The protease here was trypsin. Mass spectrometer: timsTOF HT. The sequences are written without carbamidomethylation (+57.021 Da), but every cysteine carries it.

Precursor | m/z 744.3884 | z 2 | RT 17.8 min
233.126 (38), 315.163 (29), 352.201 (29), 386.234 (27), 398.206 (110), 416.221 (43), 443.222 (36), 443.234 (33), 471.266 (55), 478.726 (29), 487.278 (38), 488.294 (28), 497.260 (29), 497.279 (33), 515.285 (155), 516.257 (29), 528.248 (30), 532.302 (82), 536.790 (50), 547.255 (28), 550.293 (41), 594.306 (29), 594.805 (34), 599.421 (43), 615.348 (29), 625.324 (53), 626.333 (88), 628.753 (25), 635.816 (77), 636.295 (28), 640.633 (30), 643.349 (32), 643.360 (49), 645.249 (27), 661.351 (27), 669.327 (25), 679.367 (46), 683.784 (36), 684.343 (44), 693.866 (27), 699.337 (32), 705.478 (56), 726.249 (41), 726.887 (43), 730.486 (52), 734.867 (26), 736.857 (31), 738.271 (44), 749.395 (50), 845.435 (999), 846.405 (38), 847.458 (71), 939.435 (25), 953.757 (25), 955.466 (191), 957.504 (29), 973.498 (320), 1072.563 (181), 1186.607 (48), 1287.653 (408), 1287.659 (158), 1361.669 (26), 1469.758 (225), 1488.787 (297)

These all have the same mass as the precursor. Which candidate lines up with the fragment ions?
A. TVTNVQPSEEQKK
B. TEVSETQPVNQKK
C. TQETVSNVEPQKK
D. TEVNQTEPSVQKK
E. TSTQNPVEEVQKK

A, namely TVTNVQPSEEQKK.

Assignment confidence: 99%
Annotated peaks:
| m/z | ion |
|---|---|
| 532.302 | y4+ |
| 661.351 | y5+ |
| 845.435 | y7+ |
| 973.498 | y8+ |
| 1072.563 | y9+ |
| 536.790 | y9++ |
| 1186.607 | y10+ |
| 1287.653 | y11+ |
| 693.866 | y12++ |
| 416.221 | b4+ |
| 515.285 | b5+ |
| 643.349 | b6+ |
| 386.234 | y3-NH3+ |
| 635.816 | y11-NH3++ |
| 398.206 | b4-H2O+ |
| 497.279 | b5-H2O+ |
| 625.324 | b6-H2O+ |
| 939.435 | b9-NH3+ |
| 615.348 | a6+ |
| 443.222 | int(TNVQ) |